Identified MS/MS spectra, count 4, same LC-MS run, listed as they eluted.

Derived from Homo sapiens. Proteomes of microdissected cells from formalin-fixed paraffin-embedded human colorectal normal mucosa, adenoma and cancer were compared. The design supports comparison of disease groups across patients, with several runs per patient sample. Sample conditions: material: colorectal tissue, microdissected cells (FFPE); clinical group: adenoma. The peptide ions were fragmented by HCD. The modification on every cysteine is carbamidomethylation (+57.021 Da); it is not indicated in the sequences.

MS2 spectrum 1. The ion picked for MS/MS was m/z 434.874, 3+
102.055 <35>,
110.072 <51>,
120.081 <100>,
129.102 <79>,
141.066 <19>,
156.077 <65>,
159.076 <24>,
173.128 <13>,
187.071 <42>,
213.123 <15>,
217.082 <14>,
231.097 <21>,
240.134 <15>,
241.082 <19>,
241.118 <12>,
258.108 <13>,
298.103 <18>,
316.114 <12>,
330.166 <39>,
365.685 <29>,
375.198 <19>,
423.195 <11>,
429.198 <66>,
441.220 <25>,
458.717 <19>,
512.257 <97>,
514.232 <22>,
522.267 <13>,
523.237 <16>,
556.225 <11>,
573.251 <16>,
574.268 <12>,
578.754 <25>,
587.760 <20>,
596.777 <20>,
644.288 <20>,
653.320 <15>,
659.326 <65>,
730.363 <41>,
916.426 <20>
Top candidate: KEEGEAFAREH
How sure: firm
Also possible: n/a
PTMs: none | Bonds covered: 8 of 10 | Protein match: Ras-related protein Rab-2A (RAB2A, P61019) | Protein's organism: Homo sapiens
Peak assignments: 102.06: imm(E), 110.07: imm(H), 120.08: imm(F), 156.08: y1, 159.08: int. EG-28, 187.07: int. EG, 240.13: b2-18, 241.12: b2-17, 258.11: int. GEA, 298.10: int. EEG-18, 316.11: int. EEG, 330.17: y5^2+, 365.69: y6^2+, 429.20: prec-17^3+, 441.22: y3, 458.72: y8^2+, 512.26: y4, 514.23: y9-18^2+, 523.24: y9^2+, 556.23: b5-17, 573.25: b5, 574.27: b10^2+, 578.75: y10-18^2+, 587.76: y10^2+, 644.29: b6, 659.33: y5, 730.36: y6, 916.43: y8

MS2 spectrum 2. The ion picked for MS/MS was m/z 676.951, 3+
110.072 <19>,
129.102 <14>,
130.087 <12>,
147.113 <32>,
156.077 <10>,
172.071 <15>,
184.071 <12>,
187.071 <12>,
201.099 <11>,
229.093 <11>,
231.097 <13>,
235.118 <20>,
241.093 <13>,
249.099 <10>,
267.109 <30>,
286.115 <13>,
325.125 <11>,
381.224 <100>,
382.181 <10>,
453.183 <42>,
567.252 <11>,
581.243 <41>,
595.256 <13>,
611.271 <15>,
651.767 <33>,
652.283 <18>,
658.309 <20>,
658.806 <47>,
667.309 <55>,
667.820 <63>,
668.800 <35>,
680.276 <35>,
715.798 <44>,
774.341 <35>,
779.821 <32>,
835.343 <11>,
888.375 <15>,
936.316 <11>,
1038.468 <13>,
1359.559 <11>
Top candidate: GGGGGGGAGAAGGGGGGENYDDPHK
How sure: firm
Also possible: n/a
PTMs: none | Bonds covered: 12 of 24 | Protein match: Heterogeneous nuclear ribonucleoprotein L (HNRNPL, P14866) | Protein's organism: Homo sapiens
Peak assignments: 110.07: imm(H), 129.10: y1-18, 130.09: y1-17, 147.11: y1, 172.07: b3, 187.07: int. GE, 201.10: a4, 229.09: b4, 235.12: int. PH, 286.12: b5, 325.13: b6-18, 381.22: y3, 453.18: b8-18, 581.24: b10-18, 611.27: y5, 651.77: y13^2+, 652.28: b11-18, 680.28: y14^2+, 715.80: y15^2+, 774.34: y6, 779.82: y17^2+, 835.34: y19-17^2+, 888.38: y7, 1359.56: y14

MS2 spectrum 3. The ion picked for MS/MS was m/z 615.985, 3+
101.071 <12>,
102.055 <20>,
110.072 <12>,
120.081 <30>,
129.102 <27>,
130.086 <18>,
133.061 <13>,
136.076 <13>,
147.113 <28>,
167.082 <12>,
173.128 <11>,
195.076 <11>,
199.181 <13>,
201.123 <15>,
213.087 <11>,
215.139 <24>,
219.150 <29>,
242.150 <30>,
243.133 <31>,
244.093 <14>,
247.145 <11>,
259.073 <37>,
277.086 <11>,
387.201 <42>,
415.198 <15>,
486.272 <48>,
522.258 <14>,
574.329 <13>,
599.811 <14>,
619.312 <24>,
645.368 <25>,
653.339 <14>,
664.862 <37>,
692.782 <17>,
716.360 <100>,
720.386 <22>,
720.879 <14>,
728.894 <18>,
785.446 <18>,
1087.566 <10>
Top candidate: EM(ox)IQLQEELAAAERAK
How sure: good
Also possible: n/a
PTMs: oxidation on M2 | Bonds covered: 7 of 15 | Protein match: Myosin-9 (MYH9, P35579) | Protein's organism: Homo sapiens
Peak assignments: 101.07: imm(Q), 102.06: a1, 129.10: y1-18, 130.09: y1-17, 147.11: y1, 201.12: y2-17, 213.09: b2-64, 259.07: b2-18, 277.09: b2, 486.27: y4-17, 574.33: y5, 599.81: y11-17^2+, 645.37: y6, 664.86: y12^2+, 720.39: y13-17^2+, 728.89: y13^2+, 785.45: y14^2+, 1087.57: y10

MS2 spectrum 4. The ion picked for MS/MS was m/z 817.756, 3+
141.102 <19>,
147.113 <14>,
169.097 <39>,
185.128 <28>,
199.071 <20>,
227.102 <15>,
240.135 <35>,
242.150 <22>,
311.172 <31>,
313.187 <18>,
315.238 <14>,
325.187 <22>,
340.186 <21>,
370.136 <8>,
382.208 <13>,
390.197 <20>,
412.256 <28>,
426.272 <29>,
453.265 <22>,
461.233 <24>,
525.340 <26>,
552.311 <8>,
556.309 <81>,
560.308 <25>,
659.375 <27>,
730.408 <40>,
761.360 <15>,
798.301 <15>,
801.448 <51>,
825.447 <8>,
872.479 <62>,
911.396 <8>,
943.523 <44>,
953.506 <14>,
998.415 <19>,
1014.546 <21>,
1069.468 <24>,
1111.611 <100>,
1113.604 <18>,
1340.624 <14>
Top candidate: IALQVN(deam)GQQGGGSEPAAAAAVVAAGDK
How sure: good
Also possible: IALQVNGQ(deam)QGGGSEPAAAAAVVAAGDK, speculative
The peaks do not settle the modification site.
PTMs: deamidation on N6 | Bonds covered: 16 of 26 | Protein match: Poly(U)-binding-splicing factor PUF60 (PUF60, Q9UHX1) | Protein's organism: Homo sapiens
Peak assignments under the best match: 141.10: int. PA-28, 147.11: y1, 169.10: int. PA, 185.13: b2, 227.10: int. EP, 240.14: int. PAA, 242.15: int. LQ, 311.17: int. PAAA, 313.19: int. ALQ, 382.21: int. PAAAA, 390.20: y4, 412.26: int. ALQV, 426.27: b4, 461.23: y5, 525.34: b5, 556.31: y13^2+, 560.31: y6, 659.38: y7, 730.41: y8, 801.45: y9, 825.45: b8, 872.48: y10, 943.52: y11, 953.51: b9, 1014.55: y12, 1111.61: y13